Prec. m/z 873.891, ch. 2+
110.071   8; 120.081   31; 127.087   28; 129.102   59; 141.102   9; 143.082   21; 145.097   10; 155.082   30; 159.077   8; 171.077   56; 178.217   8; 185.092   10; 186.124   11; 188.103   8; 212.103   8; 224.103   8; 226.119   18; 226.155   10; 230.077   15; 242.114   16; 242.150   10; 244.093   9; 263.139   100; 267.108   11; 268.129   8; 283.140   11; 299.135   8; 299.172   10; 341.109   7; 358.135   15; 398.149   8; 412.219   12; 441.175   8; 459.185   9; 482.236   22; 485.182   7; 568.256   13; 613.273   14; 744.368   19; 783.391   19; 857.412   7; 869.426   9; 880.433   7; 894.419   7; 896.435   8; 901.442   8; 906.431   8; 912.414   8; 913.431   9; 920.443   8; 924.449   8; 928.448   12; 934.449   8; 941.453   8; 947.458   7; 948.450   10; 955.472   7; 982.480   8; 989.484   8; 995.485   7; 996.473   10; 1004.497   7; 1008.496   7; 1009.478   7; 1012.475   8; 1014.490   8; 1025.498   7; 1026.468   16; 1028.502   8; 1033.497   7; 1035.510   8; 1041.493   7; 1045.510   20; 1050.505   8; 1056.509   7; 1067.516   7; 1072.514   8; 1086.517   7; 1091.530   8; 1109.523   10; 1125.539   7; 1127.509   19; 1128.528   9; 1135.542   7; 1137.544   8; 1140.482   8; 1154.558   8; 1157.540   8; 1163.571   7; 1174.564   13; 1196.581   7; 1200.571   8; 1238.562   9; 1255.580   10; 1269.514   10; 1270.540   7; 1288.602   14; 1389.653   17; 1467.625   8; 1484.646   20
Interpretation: NDQTNEGIMHESKPF (prob. 0.99)
Theoretical neutral mass: 1745.7679 Da; Intensity explained: 31%; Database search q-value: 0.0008; Protein's organism: Homo sapiens; Precursor neutral mass: 1745.767 Da; Order not shown by the fragments: N1-D2, G7-M9, S12-K13, P14-F15
Matched peaks:
| m/z | ion |
|---|---|
| 110.07 | H immonium |
| 120.08 | F immonium |
| 230.08 | b2 |
| 263.14 | y2 |
| 341.11 | b3-17 |
| 358.14 | b3 |
| 398.15 | int(MHE) |
| 441.18 | b4-18 |
| 459.19 | b4 |
| 482.24 | int(HESK) |
| 485.18 | int(MHES) |
| 744.37 | y6 |
| 857.41 | y7-18 |
| 1028.50 | y9-17 |
| 1045.51 | y9 |
| 1140.48 | b10 |
| 1157.54 | y10-17 |
| 1174.56 | y10 |
| 1269.51 | b11 |
| 1288.60 | y11 |
| 1389.65 | y12 |
| 1467.63 | b13-17 |
| 1484.65 | b13 |

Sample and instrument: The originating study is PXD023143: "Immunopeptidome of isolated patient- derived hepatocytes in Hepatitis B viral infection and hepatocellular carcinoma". Sample source (organism): Homo sapiens. Recorded for this sample: extract: HLA-I bound peptides (immunoprecipitation). Protease digestion: not performed. Spectra from Orbitrap Fusion Lumos, fragmentation method HCD.